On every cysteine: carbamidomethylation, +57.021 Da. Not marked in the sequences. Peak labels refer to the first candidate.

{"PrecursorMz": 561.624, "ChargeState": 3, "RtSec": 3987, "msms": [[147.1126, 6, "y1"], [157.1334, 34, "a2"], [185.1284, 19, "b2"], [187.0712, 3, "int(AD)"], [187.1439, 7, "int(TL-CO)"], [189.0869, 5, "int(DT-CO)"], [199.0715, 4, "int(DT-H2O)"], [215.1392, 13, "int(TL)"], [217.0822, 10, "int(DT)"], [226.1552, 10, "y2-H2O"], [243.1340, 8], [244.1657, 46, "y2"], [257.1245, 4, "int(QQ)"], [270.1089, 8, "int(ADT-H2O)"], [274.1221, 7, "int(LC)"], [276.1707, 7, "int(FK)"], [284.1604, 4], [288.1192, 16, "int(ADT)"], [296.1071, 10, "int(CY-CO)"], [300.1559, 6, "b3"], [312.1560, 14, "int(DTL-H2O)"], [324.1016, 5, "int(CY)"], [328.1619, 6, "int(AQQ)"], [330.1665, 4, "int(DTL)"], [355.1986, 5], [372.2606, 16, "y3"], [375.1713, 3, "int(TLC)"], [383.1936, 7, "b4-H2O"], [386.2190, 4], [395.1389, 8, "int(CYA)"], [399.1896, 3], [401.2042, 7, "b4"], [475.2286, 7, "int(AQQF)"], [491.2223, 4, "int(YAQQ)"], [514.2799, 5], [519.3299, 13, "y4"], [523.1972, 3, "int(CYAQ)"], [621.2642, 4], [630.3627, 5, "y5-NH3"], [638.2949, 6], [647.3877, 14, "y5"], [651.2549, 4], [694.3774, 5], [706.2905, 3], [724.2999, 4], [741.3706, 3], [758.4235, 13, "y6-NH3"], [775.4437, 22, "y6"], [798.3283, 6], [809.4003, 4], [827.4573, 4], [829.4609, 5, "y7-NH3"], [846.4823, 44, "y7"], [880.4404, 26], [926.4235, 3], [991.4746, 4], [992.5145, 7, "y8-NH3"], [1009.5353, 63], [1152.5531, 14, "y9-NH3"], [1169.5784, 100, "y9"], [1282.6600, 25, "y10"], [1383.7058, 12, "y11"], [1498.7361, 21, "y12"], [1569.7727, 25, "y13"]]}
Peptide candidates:
  LADTLCYAQQFKPK - 99%
Mods: only the fixed ones | Explained intensity: 79% | Precursor neutral mass: 1681.850 Da | Residues whose order the peaks leave open: C6-Y7

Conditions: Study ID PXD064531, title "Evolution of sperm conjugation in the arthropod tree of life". The sample: organism: Cuerna striata; material: spermatostyles (pooled from several males); extract: SDS-PAGE gel slice, in-gel tryptic digest; fraction: gel slice 4. The digesting enzyme was trypsin. The measurements were made on Orbitrap Fusion Lumos.